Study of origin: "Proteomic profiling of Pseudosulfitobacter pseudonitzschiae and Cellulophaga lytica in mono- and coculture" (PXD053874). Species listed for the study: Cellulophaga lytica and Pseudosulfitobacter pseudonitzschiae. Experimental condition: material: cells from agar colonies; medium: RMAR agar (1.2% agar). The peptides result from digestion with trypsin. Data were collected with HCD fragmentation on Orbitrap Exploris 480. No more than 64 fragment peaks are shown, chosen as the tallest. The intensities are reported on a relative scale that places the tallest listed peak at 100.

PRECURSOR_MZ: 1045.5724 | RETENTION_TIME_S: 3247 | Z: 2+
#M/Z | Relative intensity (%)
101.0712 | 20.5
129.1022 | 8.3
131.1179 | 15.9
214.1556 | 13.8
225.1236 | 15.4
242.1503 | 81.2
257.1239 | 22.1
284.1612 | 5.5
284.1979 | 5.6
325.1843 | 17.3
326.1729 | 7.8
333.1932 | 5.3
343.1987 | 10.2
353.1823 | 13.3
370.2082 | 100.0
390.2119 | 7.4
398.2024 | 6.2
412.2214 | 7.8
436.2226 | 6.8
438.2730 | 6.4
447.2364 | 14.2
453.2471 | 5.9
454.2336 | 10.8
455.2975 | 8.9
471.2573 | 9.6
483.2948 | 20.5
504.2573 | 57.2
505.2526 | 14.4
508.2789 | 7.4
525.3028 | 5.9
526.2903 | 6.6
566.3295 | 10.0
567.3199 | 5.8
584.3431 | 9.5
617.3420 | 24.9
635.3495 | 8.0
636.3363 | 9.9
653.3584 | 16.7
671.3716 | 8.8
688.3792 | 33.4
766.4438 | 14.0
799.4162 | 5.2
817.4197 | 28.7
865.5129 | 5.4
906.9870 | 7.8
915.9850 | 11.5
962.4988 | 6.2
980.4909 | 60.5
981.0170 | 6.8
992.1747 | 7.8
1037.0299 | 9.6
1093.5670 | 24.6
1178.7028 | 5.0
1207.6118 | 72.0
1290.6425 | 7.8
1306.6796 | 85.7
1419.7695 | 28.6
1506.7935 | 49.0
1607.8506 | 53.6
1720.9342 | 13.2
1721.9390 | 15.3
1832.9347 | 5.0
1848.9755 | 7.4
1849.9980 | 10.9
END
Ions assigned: 101.0712 (imm(Q)), 129.1022 (y1-H2O+), 214.1556 (a2+), 225.1236 (b2-NH3+), 242.1503 (b2+), 257.1239 (int. QQ), 333.1932 (y2+), 343.1987 (int. QLT), 353.1823 (b3-NH3+), 370.2082 (b3+), 390.2119 (y3+), 447.2364 (y4+), 455.2975 (a4+), 471.2573 (int. QQLT), 483.2948 (b4+), 504.2573 (y5+), 566.3295 (b5-H2O+), 567.3199 (b5-NH3+), 584.3431 (b5+), 617.3420 (y6+), 653.3584 (b6-H2O+), 671.3716 (b6+), 688.3792 (y7+), 766.4438 (b7-H2O+), 799.4162 (y8-H2O+), 817.4197 (y8+), 865.5129 (b8-H2O+), 915.9850 (y17-H2O++), 980.4909 (y9+), 1093.5670 (y10+), 1207.6118 (y11+), 1306.6796 (y12+), 1419.7695 (y13+), 1506.7935 (y14+), 1607.8506 (y15+), 1720.9342 (y16+), 1721.9390 (y16+ M+1), 1848.9755 (y17+)
Candidate: LQQLTSIVNLYEALGGGWK (very high)
PTMs: none | Explained intensity: 82% | Bond coverage: 16 of 18 | Source protein: RND efflux system, outer membrane lipoprotein, NodT family (Celly_2347, F0RGW2) | Protein positions: 454-472 | Precursor neutral mass: 2089.130 Da | Order taken from the database: L1-Q2, W18-K19